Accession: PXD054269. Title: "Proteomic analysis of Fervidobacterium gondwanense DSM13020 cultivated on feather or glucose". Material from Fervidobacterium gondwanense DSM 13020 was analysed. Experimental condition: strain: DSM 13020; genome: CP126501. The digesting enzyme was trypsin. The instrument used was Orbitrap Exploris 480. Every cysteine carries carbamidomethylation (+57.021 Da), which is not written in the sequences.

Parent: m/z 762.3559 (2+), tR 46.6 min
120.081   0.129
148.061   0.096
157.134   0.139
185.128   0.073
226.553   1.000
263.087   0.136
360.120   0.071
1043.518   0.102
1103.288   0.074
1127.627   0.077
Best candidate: AIVM(+15.99)RPETEFADE
Confidence: 90%
Modified residues: oxidation on M4
Formula: C65H102N16O24S
Precursor error: -0.1 ppm
Intensity explained: 36%
Source protein: Pyruvate ferredoxin oxidoreductase, delta subunit (SAMN02745226_01005, A0A1M7SKM1)
Location: 104-116
Order not shown by the fragments: A1-I2, V3-E9, F10-A11
Ions assigned: immonium F = 120.081, y1+ = 148.061, a2+ = 157.134, b2+ = 185.128, y2+ = 263.087, b9+ = 1043.518